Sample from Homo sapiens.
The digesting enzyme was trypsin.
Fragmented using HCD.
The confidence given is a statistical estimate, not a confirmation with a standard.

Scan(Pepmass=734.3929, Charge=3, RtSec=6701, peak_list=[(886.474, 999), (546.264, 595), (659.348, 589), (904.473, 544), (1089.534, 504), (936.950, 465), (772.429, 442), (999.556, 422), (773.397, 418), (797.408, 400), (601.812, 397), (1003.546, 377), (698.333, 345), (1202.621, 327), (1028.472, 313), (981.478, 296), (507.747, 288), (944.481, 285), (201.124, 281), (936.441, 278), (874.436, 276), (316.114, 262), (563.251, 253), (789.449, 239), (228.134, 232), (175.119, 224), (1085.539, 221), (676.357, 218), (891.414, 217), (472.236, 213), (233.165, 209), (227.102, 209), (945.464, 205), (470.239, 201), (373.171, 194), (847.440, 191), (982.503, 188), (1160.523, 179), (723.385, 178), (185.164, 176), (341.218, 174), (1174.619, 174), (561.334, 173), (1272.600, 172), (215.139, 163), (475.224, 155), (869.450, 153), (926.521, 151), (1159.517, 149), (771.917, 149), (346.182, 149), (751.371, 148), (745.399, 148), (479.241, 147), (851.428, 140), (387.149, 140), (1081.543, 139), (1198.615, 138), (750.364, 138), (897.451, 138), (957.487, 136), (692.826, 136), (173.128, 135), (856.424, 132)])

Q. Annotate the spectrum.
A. 175.119 [y1 +R], 346.182 [y3 +NG], 475.224 [y4 +E], 546.264 [y5 +A], 659.348 [y6 +L], 772.429 [y7 +L], 886.474 [y8 +N], 999.556 [y9 +I], 563.251 [b4], 773.397 [b6 +PL], 874.436 [b7 +T], 1089.534 [b9 +TN], 1202.621 [b10 +L], 601.812 [b10 2+], 771.917 [b13 2+ +INL], 869.450 [y8-NH3], 856.424 [b7-H2O], 957.487 [b8-H2O], 479.241 [b8-H2O 2+], 745.399 [a6], 1174.619 [a10], 341.218 [NLI internal]

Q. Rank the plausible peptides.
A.
- (carb)-ERFSPLTTNLINLLAENGR: 99%

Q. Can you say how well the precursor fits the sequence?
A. Theoretical m/z = 734.3940, thus error = -1.4 ppm.

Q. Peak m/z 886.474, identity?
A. Identity of m/z 886.474: y8 - the last 8 residues (NLLAENGR), charge 1+.

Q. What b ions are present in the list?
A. b4, b6, b7, b9, b10 and b13.